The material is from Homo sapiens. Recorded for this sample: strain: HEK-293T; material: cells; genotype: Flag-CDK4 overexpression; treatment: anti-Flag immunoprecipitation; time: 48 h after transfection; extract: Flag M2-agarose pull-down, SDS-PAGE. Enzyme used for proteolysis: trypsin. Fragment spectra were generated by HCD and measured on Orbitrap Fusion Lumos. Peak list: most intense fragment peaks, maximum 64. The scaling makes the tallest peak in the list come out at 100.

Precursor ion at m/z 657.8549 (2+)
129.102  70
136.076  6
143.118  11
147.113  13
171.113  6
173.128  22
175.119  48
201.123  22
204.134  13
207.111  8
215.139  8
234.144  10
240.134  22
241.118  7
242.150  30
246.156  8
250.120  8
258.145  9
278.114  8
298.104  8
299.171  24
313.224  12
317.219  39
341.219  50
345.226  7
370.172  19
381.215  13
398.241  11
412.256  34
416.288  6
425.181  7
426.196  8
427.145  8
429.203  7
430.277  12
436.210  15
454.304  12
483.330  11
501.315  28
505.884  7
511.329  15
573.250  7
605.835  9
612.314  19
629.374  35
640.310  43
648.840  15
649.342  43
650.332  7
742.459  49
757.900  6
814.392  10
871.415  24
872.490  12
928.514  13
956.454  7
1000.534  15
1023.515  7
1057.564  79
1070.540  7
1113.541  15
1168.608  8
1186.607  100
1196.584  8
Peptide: KEEE(cam)LQAALAR
Estimated confidence: more likely than not, 75%
Close rivals: KEE(cam)ELQAALAR (less likely, 15%)
The doubt is over which residue is modified.
Measured neutral mass: 1313.695 Da
Annotated peaks (top candidate): y1 at 175.119, b2-H2O at 240.134, b2-NH3 at 241.118, internal LQ at 242.150, y2 at 246.156, b2 at 258.145, y4 at 430.277, y5 at 501.315, b4 at 573.250, y6 at 629.374, precursor-NH3++ at 649.342, y7 at 742.459, b6 at 814.392, y8 at 928.514, y9 at 1057.564, y10-H2O at 1168.608, y10 at 1186.607